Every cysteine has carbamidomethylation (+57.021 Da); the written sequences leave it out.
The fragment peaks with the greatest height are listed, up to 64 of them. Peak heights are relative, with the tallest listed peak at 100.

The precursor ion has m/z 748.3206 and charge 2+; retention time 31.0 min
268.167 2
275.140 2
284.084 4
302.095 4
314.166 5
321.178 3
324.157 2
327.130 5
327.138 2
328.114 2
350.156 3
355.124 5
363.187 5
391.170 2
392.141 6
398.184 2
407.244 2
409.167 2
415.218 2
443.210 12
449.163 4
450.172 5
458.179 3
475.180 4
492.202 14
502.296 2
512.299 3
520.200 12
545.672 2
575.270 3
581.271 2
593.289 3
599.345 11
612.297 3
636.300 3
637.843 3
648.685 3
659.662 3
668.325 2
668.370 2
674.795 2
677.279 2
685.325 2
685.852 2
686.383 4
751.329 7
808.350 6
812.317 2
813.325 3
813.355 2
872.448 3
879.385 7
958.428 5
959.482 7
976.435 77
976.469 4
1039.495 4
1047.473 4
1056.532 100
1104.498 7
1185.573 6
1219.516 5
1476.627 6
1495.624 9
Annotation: 363.187 y3+ +SEK, 636.300 y5+ +CL, 751.329 y6+ +D, 808.350 y7+ +G, 879.385 y8+ +A, 976.435 y9+ +P, 1047.473 y10+ +A, 1104.498 y11+ +G, 1219.516 y12+ +D, 674.795 y13++ +E, 392.141 b3+ +FED, 449.163 b4+ +G, 520.200 b5+ +A, 958.428 y9-H2O+, 1495.624 parent+, 302.095 internal EDG
Plausible peptides:
1. FEDGAPAGDCLSEK, confident
PTMs: only the fixed ones | Formula: C62H94N16O25S | Precursor error: -2.0 ppm | Explained intensity: 37% | Backbone bonds with an ion: 10 of 13 | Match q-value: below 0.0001 | Precursor neutral mass: 1494.627 Da | Stretches of unproven order: C10-L11, S12-K14

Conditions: The sample material stems from Bos taurus. Digestion of the proteins employed trypsin. Acquisition was done on timsTOF.